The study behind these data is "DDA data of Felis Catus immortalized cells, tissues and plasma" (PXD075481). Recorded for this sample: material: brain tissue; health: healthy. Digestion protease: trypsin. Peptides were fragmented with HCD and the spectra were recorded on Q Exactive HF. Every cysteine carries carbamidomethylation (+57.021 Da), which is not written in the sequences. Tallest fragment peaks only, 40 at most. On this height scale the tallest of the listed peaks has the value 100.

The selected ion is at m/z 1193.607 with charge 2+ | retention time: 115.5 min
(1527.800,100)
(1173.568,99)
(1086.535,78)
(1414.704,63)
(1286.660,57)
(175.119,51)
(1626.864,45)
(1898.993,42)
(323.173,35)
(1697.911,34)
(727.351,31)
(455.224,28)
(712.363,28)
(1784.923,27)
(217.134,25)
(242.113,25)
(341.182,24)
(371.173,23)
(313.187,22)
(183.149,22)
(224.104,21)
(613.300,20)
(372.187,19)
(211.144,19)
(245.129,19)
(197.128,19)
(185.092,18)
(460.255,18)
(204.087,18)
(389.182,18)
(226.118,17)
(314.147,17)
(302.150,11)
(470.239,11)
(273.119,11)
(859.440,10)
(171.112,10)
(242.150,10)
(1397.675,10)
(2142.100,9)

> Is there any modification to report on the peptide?
No modifications to list.

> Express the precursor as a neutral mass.
A neutral mass of 2385.199 Da follows from (m/z − 1.00728) × 2.

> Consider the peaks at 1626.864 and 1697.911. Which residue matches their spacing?
It works out to 71.047, which fits alanine (A) (residue mass 71.037).

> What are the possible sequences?
#1 FPGSVNSAVLQLSPYVNYQFR 99%

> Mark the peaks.
175.119 is y(1) +R; 613.300 is y(4) +YQF; 727.351 is y(5) +N; 1086.535 is y(8) +PYV; 1173.568 is y(9) +S; 1286.660 is y(10) +L; 1414.704 is y(11) +Q; 1527.800 is y(12) +L; 1626.864 is y(13) +V; 1697.911 is y(14) +A; 1784.923 is y(15) +S; 1898.993 is y(16) +N; 2142.100 is y(19) +GSV; 245.129 is b(2) +FP; 302.150 is b(3) +G; 389.182 is b(4) +S; 859.440 is b(9); 1397.675 is y(11)-NH3; 371.173 is b(4)-H2O; 470.239 is b(5)-H2O; 217.134 is a(2); 171.112 is internal AV; 185.092 is internal SP; 224.104 is internal PGS-H2O; 242.113 is internal PGS; 242.150 is internal LQ; 273.119 is internal NSA; 341.182 is internal PGSV; 372.187 is internal VNSA; 455.224 is internal PGSVN

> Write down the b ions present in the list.
b2, b3, b4 and b9.